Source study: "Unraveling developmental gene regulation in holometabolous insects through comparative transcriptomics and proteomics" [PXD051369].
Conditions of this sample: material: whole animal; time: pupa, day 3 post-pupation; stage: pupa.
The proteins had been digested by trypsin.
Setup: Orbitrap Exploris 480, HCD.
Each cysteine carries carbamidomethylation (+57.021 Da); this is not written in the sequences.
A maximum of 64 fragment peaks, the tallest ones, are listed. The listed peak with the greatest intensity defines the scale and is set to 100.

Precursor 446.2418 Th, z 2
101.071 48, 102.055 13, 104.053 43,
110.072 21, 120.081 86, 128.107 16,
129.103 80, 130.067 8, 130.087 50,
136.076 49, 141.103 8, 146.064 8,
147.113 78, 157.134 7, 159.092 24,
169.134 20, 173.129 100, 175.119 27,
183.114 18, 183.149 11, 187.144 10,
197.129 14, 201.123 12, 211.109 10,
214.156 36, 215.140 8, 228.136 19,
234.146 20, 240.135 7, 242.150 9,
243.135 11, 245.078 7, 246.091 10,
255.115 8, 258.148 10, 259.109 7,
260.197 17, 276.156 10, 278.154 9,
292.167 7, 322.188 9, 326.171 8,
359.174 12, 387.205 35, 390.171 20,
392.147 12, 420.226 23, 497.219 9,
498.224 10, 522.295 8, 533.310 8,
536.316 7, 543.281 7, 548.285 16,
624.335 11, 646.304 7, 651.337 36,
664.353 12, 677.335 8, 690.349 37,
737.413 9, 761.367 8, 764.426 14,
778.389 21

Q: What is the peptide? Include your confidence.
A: LNMLWSK (prob. 99%)

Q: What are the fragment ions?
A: y1+ at 147.113, y2+ at 234.146, y3+ at 420.226, y4+ at 533.310, y5+ at 664.353, y6+ at 778.389, b2+ at 228.136, b3+ at 359.174, y1-H2O+ at 129.103, y1-NH3+ at 130.087, y6-NH3+ at 761.367, b2-NH3+ at 211.109, internal LWS at 387.205, imm. M at 104.053, imm. W at 159.092

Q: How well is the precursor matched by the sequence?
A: The calculated m/z equals 446.2415; accordingly, the error equals +0.7 ppm.

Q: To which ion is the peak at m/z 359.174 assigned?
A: m/z: 359.174 | Ion: b3+ | Description: the first 3 residues (LNM), charge 1+

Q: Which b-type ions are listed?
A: b2 and b3.

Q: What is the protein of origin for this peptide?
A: Alpha-2-macroglobulin receptor-associated protein (A0A8R2AG89), residues 170 to 176; the same sequence is also encoded elsewhere (other genes: 1).